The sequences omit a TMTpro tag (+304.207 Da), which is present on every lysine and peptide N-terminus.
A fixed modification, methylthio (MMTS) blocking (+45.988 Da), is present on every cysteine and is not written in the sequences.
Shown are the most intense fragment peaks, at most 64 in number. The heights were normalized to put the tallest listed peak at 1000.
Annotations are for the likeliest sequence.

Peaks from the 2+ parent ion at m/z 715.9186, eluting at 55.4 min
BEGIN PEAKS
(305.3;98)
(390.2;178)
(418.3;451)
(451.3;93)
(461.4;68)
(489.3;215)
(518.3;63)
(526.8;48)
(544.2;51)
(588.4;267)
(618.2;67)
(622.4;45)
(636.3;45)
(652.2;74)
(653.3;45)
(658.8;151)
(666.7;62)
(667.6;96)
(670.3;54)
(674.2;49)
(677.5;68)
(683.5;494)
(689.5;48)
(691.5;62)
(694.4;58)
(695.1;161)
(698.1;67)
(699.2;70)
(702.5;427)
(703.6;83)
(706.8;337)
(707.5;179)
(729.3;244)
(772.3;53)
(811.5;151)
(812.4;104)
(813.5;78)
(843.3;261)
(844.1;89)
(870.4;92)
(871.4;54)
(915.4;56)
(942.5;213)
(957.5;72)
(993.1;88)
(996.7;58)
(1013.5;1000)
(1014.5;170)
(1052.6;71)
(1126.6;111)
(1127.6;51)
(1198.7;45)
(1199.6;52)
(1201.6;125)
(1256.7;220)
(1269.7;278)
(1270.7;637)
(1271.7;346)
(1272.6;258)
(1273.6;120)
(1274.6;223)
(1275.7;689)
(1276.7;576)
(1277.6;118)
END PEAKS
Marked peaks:
- y7, 729.3
- y8 +N, 843.3
- y9 +V, 942.5
- y10 +A, 1013.5
- b1 +I, 418.3
- b2 +A, 489.3
- b3 +V, 588.4
- b4 +N, 702.5
- b6 +PA, 870.4
- b7 +S, 957.5
- b10 +LGE, 1256.7
- y5-NH3, 544.2
- b8-H2O, 1052.6
- a1, 390.2
- a2, 461.4
- precursor-H2O^2+, 706.8
- b4 M+1, 703.6
- b6 M+1, 871.4
- y10 M+1, 1014.5
First choice: IAVNPASLGER [99%]
Modifications: only the fixed ones; Calculated monoisotopic mass: 1429.8214 Da; Error: +0.9 ppm; Share of listed intensity explained: 41%; Bond coverage: 7 of 10; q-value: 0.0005; Source protein: Disks large homolog 5 (DLG5, Q8TDM6); Neutral mass: 1429.823 Da; Order not shown by the fragments: P5-A6, L8-E10

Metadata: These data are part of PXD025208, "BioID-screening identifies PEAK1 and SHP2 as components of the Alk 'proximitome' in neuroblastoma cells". The biological material was derived from Homo sapiens. Experimental condition: strain: neuroblastoma cell line expressing inducible ALK-BirA*; material: cells; extract: streptavidin pull-down of biotinylated proteins. Cleaved with trypsin. MS2 spectra: CID, acquired on Orbitrap Fusion Lumos. Fragment m/z values are accurate only to about 0.5.